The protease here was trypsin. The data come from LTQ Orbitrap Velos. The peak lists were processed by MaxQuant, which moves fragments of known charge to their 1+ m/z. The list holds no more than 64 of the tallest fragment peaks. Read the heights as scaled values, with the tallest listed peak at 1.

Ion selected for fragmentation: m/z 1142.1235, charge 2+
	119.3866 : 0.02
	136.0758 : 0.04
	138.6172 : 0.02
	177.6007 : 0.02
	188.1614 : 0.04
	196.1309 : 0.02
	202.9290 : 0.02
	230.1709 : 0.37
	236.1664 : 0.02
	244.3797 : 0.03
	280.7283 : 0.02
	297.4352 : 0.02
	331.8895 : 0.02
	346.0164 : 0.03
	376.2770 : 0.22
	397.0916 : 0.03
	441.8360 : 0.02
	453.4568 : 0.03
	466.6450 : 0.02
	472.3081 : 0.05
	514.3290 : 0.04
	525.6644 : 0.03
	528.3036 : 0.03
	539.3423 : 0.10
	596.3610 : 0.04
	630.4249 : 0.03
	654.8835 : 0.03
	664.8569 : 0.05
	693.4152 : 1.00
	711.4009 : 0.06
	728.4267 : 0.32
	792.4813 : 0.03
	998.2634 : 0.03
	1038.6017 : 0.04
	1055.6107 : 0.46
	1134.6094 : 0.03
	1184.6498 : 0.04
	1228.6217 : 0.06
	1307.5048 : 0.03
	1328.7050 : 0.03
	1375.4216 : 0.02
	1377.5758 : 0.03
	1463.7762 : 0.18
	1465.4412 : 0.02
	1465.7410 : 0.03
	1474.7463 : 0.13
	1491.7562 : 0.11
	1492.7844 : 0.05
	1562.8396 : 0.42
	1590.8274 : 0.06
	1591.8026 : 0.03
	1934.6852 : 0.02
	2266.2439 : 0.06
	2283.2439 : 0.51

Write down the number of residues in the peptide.
17 residues in total.

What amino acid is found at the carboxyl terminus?
Lysine, symbol K.

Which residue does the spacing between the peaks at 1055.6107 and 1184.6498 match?
A gap of 129.0391 fits glutamate (E), residue mass 129.0426.

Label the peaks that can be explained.
136.0758: immonium Y; 230.1709: cleaved tag; 376.2770: y_1; 514.3290: b_3; 528.3036: b_8++; 539.3423: y_2; 596.3610: y_3; 664.8569: b_11++; 693.4152: y_4; 711.4009: b_5-NH3; 728.4267: b_5; 792.4813: y_5; 1055.6107: b_8; 1184.6498: b_9; 1328.7050: b_11; 1463.7762: a_12; 1474.7463: b_12-NH3; 1491.7562: b_12; 1562.8396: a_13; 1590.8274: b_13; 2283.2439: prec

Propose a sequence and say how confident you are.
[TMT6plex]-AGRVDLVDESGYVPGYK[TMT6plex] (confidence 99%)